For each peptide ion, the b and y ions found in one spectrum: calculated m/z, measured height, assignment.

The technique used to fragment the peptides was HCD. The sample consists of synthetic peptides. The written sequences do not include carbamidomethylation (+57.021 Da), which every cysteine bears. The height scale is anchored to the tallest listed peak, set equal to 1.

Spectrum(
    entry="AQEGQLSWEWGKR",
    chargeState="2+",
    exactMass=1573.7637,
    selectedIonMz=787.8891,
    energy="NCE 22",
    peaks=[(1400.659, 0.082, "b12"), (1375.675, 0.325, "y11"), (1246.633, 0.253, "y10"), (1215.543, 0.078, "b10"), (1189.611, 0.078, "y9"), (1061.553, 0.410, "y8"), (1029.464, 0.140, "b9"), (948.469, 0.790, "y7"), (900.421, 0.065, "b8"), (861.437, 0.337, "y6"), (752.371, 0.202, "y12 2+"), (714.342, 0.107, "b7"), (688.341, 1.000, "y11 2+"), (675.357, 0.248, "y5"), (627.310, 0.306, "b6"), (623.820, 0.429, "y10 2+"), (595.309, 0.036, "y9 2+"), (546.315, 0.385, "y4"), (514.226, 0.210, "b5"), (386.167, 0.060, "b4"), (360.235, 0.302, "y3"), (329.146, 0.221, "b3"), (303.214, 0.042, "y2"), (200.103, 0.509, "b2"), (175.119, 0.340, "y1")]
)

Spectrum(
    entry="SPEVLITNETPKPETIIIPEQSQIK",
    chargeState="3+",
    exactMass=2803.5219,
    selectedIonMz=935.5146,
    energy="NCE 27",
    peaks=[(1976.095, 0.016, "b18"), (1720.984, 0.021, "y15"), (1495.837, 0.154, "y13"), (1398.784, 0.023, "y12"), (1310.726, 0.094, "y23 2+"), (1309.700, 0.019, "b12"), (1269.741, 0.035, "y11"), (1246.205, 0.119, "y22 2+"), (1196.670, 0.427, "y21 2+"), (1168.694, 0.037, "y10"), (1140.128, 0.444, "y20 2+"), (1083.586, 0.554, "y19 2+"), (1055.609, 0.194, "y9"), (1033.062, 0.162, "y18 2+"), (988.551, 0.019, "b18 2+"), (983.504, 0.049, "b9"), (976.041, 0.030, "y17 2+"), (942.525, 0.260, "y8"), (932.009, 0.051, "b17 2+"), (911.520, 0.095, "y16 2+"), (875.467, 0.026, "b16 2+"), (860.996, 0.150, "y15 2+"), (854.462, 0.022, "b8"), (829.441, 1.000, "y7"), (818.925, 0.024, "b15 2+"), (812.469, 0.031, "y14 2+"), (748.422, 0.035, "y13 2+"), (740.419, 0.044, "b7"), (732.389, 0.022, "y6"), (639.371, 0.197, "b6"), (603.346, 0.036, "y5"), (526.287, 0.399, "b5"), (475.287, 0.034, "y4"), (471.766, 0.038, "y8 2+"), (415.224, 0.117, "y7 2+"), (413.203, 0.340, "b4"), (314.135, 0.392, "b3"), (260.197, 0.019, "y2"), (185.092, 0.134, "b2"), (147.113, 0.028, "y1")]
)

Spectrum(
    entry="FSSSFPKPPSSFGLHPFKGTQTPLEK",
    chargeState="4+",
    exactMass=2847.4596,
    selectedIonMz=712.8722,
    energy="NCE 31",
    peaks=[(1245.684, 0.197, "y11"), (1148.631, 0.049, "y10"), (1147.121, 0.057, "y21 2+"), (1034.547, 0.652, "y19 2+"), (1001.563, 0.067, "y9"), (986.020, 0.196, "y18 2+"), (937.494, 0.060, "y17 2+"), (901.459, 0.618, "b25 3+"), (901.138, 0.402, "y25 3+"), (893.978, 0.056, "y16 2+"), (873.468, 0.188, "y8"), (872.127, 0.545, "y24 3+"), (850.462, 0.036, "y15 2+"), (843.116, 0.134, "y23 3+"), (816.446, 0.031, "y7"), (814.106, 0.168, "y22 3+"), (788.399, 0.025, "b22 3+"), (781.388, 0.048, "b7"), (776.928, 0.059, "y14 2+"), (765.083, 0.192, "y21 3+"), (748.417, 0.029, "y13 2+"), (732.732, 0.056, "y20 3+"), (715.398, 0.044, "y6"), (691.875, 0.141, "y12 2+"), (690.034, 1.000, "y19 3+"), (659.340, 0.025, "b18 3+"), (657.683, 0.052, "y18 3+"), (623.346, 0.374, "y11 2+"), (596.321, 0.032, "y16 3+"), (587.340, 0.081, "y5"), (567.310, 0.022, "y15 3+"), (556.240, 0.022, "b5"), (535.268, 0.018, "b15 3+"), (518.288, 0.035, "y14 3+"), (501.285, 0.043, "y9 2+"), (486.292, 0.280, "y4"), (461.586, 0.047, "y12 3+"), (409.172, 0.044, "b4"), (322.140, 0.031, "b3"), (276.155, 0.083, "y2"), (235.108, 0.564, "b2"), (147.113, 0.184, "y1")]
)